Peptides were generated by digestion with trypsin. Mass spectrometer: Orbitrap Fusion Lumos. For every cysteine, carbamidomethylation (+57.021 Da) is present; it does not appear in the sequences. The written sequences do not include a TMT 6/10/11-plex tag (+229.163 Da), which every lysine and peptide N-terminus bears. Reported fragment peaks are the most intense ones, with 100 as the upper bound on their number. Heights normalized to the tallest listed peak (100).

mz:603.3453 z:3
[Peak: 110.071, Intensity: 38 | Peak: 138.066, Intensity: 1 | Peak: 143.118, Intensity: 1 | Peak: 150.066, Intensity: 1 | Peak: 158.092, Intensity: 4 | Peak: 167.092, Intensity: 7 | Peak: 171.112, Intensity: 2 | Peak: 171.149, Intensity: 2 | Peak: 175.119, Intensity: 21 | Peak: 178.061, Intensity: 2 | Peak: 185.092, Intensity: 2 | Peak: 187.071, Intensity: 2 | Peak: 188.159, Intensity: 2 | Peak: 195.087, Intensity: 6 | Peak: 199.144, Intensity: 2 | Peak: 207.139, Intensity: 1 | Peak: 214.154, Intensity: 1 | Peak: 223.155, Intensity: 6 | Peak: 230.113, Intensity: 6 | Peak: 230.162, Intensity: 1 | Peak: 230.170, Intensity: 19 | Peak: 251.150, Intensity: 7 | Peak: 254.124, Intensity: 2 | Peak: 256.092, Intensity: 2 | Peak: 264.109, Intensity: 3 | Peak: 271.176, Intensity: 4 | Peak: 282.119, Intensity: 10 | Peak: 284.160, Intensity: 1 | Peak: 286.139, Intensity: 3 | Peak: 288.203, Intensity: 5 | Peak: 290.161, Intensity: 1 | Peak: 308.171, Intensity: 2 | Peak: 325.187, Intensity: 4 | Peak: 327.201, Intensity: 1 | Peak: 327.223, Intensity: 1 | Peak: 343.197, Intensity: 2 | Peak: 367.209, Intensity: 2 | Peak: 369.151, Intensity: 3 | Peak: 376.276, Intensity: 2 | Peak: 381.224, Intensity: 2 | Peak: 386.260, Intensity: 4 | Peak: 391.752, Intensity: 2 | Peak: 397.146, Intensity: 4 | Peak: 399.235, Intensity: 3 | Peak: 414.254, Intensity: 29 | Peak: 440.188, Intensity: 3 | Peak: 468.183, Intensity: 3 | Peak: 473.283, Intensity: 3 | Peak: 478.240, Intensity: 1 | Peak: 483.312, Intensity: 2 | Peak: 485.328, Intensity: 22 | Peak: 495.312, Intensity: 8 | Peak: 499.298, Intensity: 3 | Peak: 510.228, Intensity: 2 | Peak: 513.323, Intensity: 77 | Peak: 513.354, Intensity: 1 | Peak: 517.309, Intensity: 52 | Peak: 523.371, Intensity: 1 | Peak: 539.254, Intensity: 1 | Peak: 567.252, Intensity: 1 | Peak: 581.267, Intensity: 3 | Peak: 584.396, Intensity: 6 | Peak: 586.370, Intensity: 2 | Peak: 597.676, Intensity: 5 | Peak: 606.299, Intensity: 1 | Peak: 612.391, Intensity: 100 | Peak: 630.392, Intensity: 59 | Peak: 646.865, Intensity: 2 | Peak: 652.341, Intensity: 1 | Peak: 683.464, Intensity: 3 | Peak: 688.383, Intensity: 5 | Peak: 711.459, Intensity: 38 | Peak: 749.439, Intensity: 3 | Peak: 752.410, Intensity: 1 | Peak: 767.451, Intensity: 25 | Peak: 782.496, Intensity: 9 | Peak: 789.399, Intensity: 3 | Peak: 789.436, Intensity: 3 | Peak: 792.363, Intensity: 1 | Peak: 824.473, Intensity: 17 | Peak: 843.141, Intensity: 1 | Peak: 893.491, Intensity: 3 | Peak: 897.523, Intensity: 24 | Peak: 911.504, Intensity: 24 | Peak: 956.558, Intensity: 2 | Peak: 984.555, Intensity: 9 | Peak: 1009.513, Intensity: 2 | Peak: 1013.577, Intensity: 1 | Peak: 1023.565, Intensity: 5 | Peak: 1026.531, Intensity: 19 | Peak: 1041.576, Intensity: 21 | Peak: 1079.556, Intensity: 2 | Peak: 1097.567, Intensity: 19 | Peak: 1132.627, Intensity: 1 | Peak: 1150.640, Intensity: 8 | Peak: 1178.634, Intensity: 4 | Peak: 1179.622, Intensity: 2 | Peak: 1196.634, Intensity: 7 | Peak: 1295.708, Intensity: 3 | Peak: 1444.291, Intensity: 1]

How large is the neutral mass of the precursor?
First m/z − 1.00728, then × 3: 1807.014 Da.

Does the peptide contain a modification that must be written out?
No, none.

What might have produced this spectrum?
PSVVVADSGHLTQLR
Estimated confidence: 99%

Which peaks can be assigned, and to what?
110.071 [imm(H)] | 143.118 [internal VA-28] | 158.092 [y(1)-17] | 167.092 [internal GH-28] | 171.112 [internal VA] | 171.149 [internal VV-28] | 175.119 [y(1)] | 187.071 [internal AD] | 195.087 [internal GH] | 199.144 [internal VV] | 223.155 [internal HL-28] | 230.113 [internal TQ] | 230.170 [cleaved tag] | 251.150 [internal HL] | 264.109 [internal SGH-18] | 271.176 [y(2)-17] | 282.119 [internal SGH] | 286.139 [internal VAD] | 288.203 [y(2)] | 308.171 [internal GHL] | 325.187 [internal LTQ-18] | 327.223 [b(1)] | 343.197 [internal LTQ] | 386.260 [a(2)] | 397.146 [internal DSGH] | 399.235 [y(3)-17] | 414.254 [b(2)] | 485.328 [a(3)] | 495.312 [b(3)-18] | 499.298 [y(4)-18] | 513.323 [b(3)] | 517.309 [y(4)] | 584.396 [a(4)] | 612.391 [b(4)] | 630.392 [y(5)] | 683.464 [a(5)] | 711.459 [b(5)] | 749.439 [y(6)-18] | 767.451 [y(6)] | 782.496 [b(6)] | 824.473 [y(7)] | 893.491 [y(8)-18] | 897.523 [b(7)] | 911.504 [y(8)] | 956.558 [a(8)] | 984.555 [b(8)] | 1009.513 [y(9)-17] | 1013.577 [a(9)] | 1023.565 [b(9)-18] | 1026.531 [y(9)] | 1041.576 [b(9)] | 1079.556 [y(10)-18] | 1097.567 [y(10)] | 1150.640 [a(10)] | 1178.634 [b(10)] | 1196.634 [y(11)] | 1295.708 [y(12)]

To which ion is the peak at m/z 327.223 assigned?
mz=327.223; ion=b(1); description=the first residue (P), charge 1+

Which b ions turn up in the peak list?
b1, b2, b3, b4, b5, b6, b7, b8, b9 and b10.

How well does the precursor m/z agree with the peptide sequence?
By calculation the m/z is 603.3458, which means an error of -0.8 ppm.